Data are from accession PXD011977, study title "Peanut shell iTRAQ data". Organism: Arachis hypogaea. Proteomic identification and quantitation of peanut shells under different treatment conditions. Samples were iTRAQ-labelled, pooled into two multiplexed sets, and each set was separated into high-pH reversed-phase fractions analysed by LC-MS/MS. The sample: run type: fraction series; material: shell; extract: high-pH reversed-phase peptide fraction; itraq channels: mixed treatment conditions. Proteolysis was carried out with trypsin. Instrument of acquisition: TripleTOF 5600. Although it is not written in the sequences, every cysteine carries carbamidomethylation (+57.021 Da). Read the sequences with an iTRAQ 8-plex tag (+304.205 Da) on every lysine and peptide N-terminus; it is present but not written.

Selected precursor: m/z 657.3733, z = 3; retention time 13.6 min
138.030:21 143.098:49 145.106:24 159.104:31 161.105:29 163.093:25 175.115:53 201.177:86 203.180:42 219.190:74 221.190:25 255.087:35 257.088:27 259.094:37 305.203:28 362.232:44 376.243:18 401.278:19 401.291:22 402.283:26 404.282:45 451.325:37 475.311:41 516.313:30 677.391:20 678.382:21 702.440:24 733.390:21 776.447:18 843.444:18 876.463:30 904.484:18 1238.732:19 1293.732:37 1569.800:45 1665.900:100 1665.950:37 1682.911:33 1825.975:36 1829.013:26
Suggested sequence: GLSDKESEDLIR
Est. probability: 50%
Close rivals: GISDKESEDLIR (prob. 50%)
I/L variants: identical fragment masses.
Assignments (best match):
401.291 → y3
516.313 → y4
1293.732 → y8
362.232 → b1
475.311 → b2
1238.732 → b6
1569.800 → b9
1682.911 → b10
1665.900 → b10-NH3